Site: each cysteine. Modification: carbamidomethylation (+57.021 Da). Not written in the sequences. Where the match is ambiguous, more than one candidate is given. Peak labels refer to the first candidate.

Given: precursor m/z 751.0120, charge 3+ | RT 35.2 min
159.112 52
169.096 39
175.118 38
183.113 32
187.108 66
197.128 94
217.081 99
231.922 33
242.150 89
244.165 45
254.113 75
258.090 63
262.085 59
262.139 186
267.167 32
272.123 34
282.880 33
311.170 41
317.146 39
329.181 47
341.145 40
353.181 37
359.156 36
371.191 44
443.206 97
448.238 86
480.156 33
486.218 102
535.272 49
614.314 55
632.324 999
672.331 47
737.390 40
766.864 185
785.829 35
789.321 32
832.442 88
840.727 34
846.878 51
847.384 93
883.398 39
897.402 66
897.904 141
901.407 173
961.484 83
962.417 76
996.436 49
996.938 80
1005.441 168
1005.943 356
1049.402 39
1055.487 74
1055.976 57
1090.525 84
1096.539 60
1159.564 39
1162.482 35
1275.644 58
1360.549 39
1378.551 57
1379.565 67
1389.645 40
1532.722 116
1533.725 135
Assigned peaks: 262.139 y2; 448.238 y4; 535.272 y5; 632.324 y6; 832.442 y8; 961.484 y9; 1090.525 y10; 1275.644 y12; 1532.722 y14; 766.864 y14 2+; 846.878 y15 2+; 897.402 y16 2+; 1005.441 y18 2+; 242.150 b3; 329.181 b4; 614.314 y6-H2O; 996.436 y18-H2O 2+; 996.938 y18-NH3 2+; 311.170 b4-H2O; 159.112 internal VS-CO; 169.096 internal VS-H2O; 187.108 internal VS; 217.081 internal SE; 254.113 internal PSS-H2O; 258.090 internal CP; 262.085 internal TC; 272.123 internal PSS; 371.191 internal PSSV; 443.206 internal PCGK; 486.218 internal PSSVD; 847.384 y15 2+ isotope; 897.904 y16 2+ isotope; 1005.943 y18 2+ isotope; 1533.725 y14 isotope
Peptide call: AAVSETCPCGKEESIPSSVDK, 0.99
Formula: C91H151N25O37S2
Explained intensity: 73%
Backbone bonds with an ion: 13 of 20
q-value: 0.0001
From protein: inorganic diphosphatase (PPA1, A0A671XX14)
Location: 264-284
Species: Sparus aurata
Observed mass: 2250.014 Da
Order not fixed by the main ion series: A1-V3, P8-C9, G10-K11, S14-I15, S18-V19, D20-K21

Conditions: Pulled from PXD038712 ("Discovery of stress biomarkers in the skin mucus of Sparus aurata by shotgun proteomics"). The sample was taken from Sparus aurata. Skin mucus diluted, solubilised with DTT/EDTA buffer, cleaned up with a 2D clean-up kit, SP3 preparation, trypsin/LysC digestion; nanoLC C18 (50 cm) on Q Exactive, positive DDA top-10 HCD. Sample conditions: material: skin mucus; treatment: hypoxia. The digestion used trypsin. Data were collected on Q Exactive.